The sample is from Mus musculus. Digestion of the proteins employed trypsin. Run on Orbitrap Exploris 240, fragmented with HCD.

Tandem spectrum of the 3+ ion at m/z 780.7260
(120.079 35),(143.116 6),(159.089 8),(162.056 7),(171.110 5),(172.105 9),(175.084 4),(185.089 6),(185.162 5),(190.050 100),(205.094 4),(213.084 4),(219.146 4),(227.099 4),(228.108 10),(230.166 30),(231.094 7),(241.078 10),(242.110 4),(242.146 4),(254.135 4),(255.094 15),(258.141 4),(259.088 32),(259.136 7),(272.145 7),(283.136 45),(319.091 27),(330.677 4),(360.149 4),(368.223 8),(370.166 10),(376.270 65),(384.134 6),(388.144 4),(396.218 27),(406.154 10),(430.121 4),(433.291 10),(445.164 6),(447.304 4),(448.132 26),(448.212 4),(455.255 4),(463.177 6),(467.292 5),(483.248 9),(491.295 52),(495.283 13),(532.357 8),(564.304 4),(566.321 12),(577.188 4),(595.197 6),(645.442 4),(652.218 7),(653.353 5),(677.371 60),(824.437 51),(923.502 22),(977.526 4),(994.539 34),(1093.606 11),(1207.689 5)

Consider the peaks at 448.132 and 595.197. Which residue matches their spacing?
The two peaks differ by 147.065; this matches phenylalanine (F), residue mass 147.068.

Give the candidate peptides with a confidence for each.
[+42.0106]-M[+15.9949]EEFGISPGQLVAVFWDK[+229.1629]
Probability: 90%

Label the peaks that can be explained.
y1 = 376.270, y2 = 491.295, y3 = 677.371, y4 = 824.437, y5 = 923.502, y6 = 994.539, y7 = 1093.606, b1 = 190.050, b2 = 319.091, b3 = 448.132, b4 = 595.197, b5 = 652.218, y3-NH3++ = 330.677, b2-CH4SO = 255.094, b3-CH4SO = 384.134, b3-H2O = 430.121, b4-H2O = 577.188, a1 = 162.056, internal GI-CO = 143.116, internal GI = 171.110, internal SP = 185.089, internal FG = 205.094, internal EE-CO = 231.094, internal EE-H2O = 241.078, internal SPG = 242.110, internal QL = 242.146, internal GIS = 258.141, internal EE = 259.088, internal PGQ = 283.136, internal SPGQ = 370.166, internal EEF-H2O = 388.144, internal PGQL = 396.218, internal EEF = 406.154, internal EEFG = 463.177, internal PGQLV = 495.283, internal PGQLVA = 566.321, F immonium = 120.079, W immonium = 159.089, tag ion = 230.166

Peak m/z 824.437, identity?
m/z 824.437 represents y4, namely the last 4 residues (FWDK), charge 1+.

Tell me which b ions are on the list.
b1, b2, b3, b4 and b5.

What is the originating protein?
Anamorsin (Ciapin1, Q8WTY4), residues 1 to 18.

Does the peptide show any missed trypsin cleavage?
Missed sites: 0.